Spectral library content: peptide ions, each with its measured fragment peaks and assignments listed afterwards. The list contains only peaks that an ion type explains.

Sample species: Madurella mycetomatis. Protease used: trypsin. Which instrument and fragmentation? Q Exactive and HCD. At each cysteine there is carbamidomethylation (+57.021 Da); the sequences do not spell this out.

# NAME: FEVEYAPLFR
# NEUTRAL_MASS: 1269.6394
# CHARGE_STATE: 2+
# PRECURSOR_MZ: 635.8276
|| m/z || rel. int. || annotation ||
|| 158.092 || 8 || y_1-NH3 ||
|| 175.119 || 33 || y_1 ||
|| 183.149 || 17 || PL-CO internal ||
|| 201.123 || 25 || EV-CO internal ||
|| 207.113 || 7 || YA-CO internal ||
|| 211.108 || 14 || EV-H2O internal ||
|| 211.144 || 18 || PL internal ||
|| 229.117 || 23 || EV internal ||
|| 233.165 || 6 || LF-CO internal ||
|| 235.107 || 7 || YA internal ||
|| 249.123 || 100 || a_2 ||
|| 261.160 || 10 || LF internal ||
|| 277.118 || 88 || b_2 ||
|| 305.161 || 23 || y_2-NH3 ||
|| 322.186 || 7 || y_2 ||
|| 358.214 || 7 || PLF internal ||
|| 392.181 || 11 || VEY internal ||
|| 515.297 || 31 || y_4-NH3 ||
|| 532.323 || 50 || y_4 ||
|| 603.361 || 34 || y_5 ||
|| 766.422 || 70 || y_6 ||
|| 895.468 || 62 || y_7 ||
|| 994.532 || 61 || y_8 ||
//
Estimated confidence: firm, 99%

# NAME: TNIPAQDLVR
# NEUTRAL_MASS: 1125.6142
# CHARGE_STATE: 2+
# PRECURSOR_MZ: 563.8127
|| m/z || rel. int. || annotation ||
|| 141.102 || 9 || PA-CO internal ||
|| 169.097 || 8 || PA internal ||
|| 175.119 || 28 || y_1 ||
|| 183.150 || 15 || IP-CO internal ||
|| 185.165 || 12 || LV-CO internal ||
|| 188.103 || 6 || a_2 ||
|| 199.071 || 9 || b_2-NH3 ||
|| 211.144 || 6 || IP internal ||
|| 213.160 || 7 || LV internal ||
|| 216.098 || 73 || b_2 ||
|| 297.155 || 6 || PAQ internal ||
|| 329.184 || 5 || b_3 ||
|| 387.271 || 14 || y_3 ||
|| 399.728 || 7 || y_7^2 ||
|| 412.182 || 9 || PAQD internal ||
|| 502.303 || 5 || y_4 ||
|| 525.269 || 6 || PAQDL internal ||
|| 630.353 || 11 || y_5 ||
|| 701.393 || 22 || y_6 ||
|| 781.416 || 5 || y_7-NH3 ||
|| 798.446 || 100 || y_7 ||
|| 911.532 || 8 || y_8 ||
//
Estimated confidence: firm, 99%

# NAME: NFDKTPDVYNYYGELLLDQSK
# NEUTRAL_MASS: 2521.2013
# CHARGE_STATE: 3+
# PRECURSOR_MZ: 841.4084
|| m/z || rel. int. || annotation ||
|| 187.072 || 25 || GE internal ||
|| 213.086 || 38 || PD internal ||
|| 227.175 || 35 || LL internal ||
|| 234.123 || 66 || a_2 ||
|| 234.145 || 39 || y_2 ||
|| 244.093 || 33 || DQ internal ||
|| 250.118 || 27 || YN-CO internal ||
|| 262.118 || 34 || b_2 ||
|| 278.114 || 45 || YN internal ||
|| 300.155 || 42 || GEL internal ||
|| 312.156 || 33 || PDV internal ||
|| 344.193 || 35 || y_3-H2O ||
|| 345.177 || 51 || y_3-NH3 ||
|| 350.134 || 30 || YGE internal ||
|| 362.202 || 46 || y_3 ||
|| 463.217 || 26 || YGEL internal ||
|| 477.229 || 96 || y_4 ||
|| 505.243 || 36 || b_4 ||
|| 589.262 || 35 || b_5-NH3 ||
|| 590.315 || 72 || y_5 ||
|| 606.288 || 47 || b_5 ||
|| 703.410 || 58 || y_6 ||
|| 816.481 || 43 || y_7 ||
|| 818.371 || 37 || b_7 ||
|| 899.423 || 42 || b_8-H2O ||
|| 917.440 || 51 || b_8 ||
|| 1002.555 || 100 || y_9 ||
|| 1080.499 || 25 || b_9 ||
|| 1165.606 || 38 || y_10 ||
|| 1194.544 || 40 || b_10 ||
//
Estimated confidence: firm, 99%

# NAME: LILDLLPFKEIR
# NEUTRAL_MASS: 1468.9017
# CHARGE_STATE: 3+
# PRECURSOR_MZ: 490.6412
|| m/z || rel. int. || annotation ||
|| 175.118 || 7 || y_1 ||
|| 199.180 || 45 || a_2 ||
|| 201.123 || 11 || LD-CO internal ||
|| 217.134 || 7 || PF-CO internal ||
|| 227.175 || 9 || b_2 ||
|| 229.118 || 24 || LD internal ||
|| 245.129 || 8 || PF internal ||
|| 288.203 || 24 || y_2 ||
|| 342.203 || 17 || ILD internal ||
|| 545.341 || 15 || y_4 ||
|| 692.406 || 10 || y_5 ||
|| 789.461 || 100 || y_6 ||
|| 902.549 || 14 || y_7 ||
|| 1015.634 || 9 || y_8 ||
//
Estimated confidence: firm, 99%

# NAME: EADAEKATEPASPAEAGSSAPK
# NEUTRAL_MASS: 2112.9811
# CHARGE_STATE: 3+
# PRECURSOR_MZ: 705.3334
|| m/z || rel. int. || annotation ||
|| 141.102 || 43 || PA-CO internal ||
|| 147.113 || 14 || y_1 ||
|| 159.076 || 14 || AS internal ||
|| 169.097 || 55 || PA internal ||
|| 173.092 || 28 || a_2 ||
|| 183.076 || 21 || b_2-H2O ||
|| 185.092 || 16 || SP internal ||
|| 201.087 || 19 || b_2 ||
|| 226.155 || 21 || y_2-H2O ||
|| 238.118 || 23 || PAS-H2O internal ||
|| 244.165 || 100 || y_2 ||
|| 256.128 || 32 || PAS internal ||
|| 298.103 || 32 || b_3-H2O ||
|| 298.140 || 35 || EPA internal ||
|| 316.115 || 16 || b_3 ||
|| 369.137 || 23 || b_4-H2O ||
|| 369.178 || 20 || PAEA internal ||
|| 402.234 || 16 || y_4 ||
|| 430.230 || 18 || EKAT internal ||
|| 457.733 || 34 || y_10^2 ||
|| 546.290 || 53 || y_6 ||
|| 617.327 || 67 || y_7 ||
|| 697.319 || 30 || b_7-H2O ||
|| 715.329 || 18 || b_7 ||
|| 728.352 || 15 || y_8-H2O ||
|| 746.367 || 72 || y_8 ||
|| 798.369 || 18 || b_8-H2O ||
|| 817.405 || 75 || y_9 ||
|| 914.456 || 90 || y_10 ||
|| 927.405 || 30 || b_9-H2O ||
|| 945.414 || 30 || b_9 ||
|| 1001.482 || 30 || y_11 ||
//
Estimated confidence: firm, 99%